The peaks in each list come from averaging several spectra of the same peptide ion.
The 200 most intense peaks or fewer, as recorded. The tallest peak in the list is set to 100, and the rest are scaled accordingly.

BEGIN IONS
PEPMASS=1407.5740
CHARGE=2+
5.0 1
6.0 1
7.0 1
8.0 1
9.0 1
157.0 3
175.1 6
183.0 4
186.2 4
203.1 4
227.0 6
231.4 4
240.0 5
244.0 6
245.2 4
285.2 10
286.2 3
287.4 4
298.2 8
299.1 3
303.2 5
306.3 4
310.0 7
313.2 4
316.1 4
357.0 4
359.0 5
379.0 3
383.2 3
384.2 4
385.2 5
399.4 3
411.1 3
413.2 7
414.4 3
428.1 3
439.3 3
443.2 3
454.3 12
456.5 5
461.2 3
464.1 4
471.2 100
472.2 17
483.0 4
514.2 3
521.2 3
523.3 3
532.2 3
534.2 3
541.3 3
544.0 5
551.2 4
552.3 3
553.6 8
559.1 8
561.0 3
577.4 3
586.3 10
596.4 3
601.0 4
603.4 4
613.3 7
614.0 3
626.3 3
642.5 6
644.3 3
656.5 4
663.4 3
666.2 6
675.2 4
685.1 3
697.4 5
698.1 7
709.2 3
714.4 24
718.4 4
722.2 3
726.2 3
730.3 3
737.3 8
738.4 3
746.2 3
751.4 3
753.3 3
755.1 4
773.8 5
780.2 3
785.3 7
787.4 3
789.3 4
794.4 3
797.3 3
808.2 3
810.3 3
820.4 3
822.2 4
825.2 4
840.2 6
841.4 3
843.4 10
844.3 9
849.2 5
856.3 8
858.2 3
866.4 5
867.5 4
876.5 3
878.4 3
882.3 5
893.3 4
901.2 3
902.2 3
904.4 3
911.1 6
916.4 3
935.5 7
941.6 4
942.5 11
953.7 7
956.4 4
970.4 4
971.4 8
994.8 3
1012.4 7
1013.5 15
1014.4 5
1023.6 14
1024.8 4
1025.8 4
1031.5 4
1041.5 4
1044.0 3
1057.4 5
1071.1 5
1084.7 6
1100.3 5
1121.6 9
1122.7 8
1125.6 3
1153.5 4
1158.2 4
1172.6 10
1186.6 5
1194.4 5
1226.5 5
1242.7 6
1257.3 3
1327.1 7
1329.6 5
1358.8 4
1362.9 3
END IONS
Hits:
* MSSSS[Phospho]DPEADAEPTSASAAVEGADPAQR | about even, 40%
* MSSS[Phospho]SDPEADAEPTSASAAVEGADPAQR | less likely, 30%
* MSS[Phospho]SSDPEADAEPTSASAAVEGADPAQR | less likely, 15%
* MS[Phospho]SSSDPEADAEPTSASAAVEGADPAQR | less likely, 10%
Peak labels under the best match:
175.1 y1
303.2 y2
471.2 y4
586.3 y5
714.4 y7
843.4 y8
942.5 y9
1013.5 y10
1242.7 y13
1329.6 y14
675.2 b6
901.2 b8
285.2 y2-18
454.3 y4-17
697.4 y7-17
577.4 b6-98
532.2 a5
472.2 y4 isotope
1014.4 y10 isotope

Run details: organism=Zea mays. Ions fragmented via HCD. Fragment tolerance: 0.5 m/z.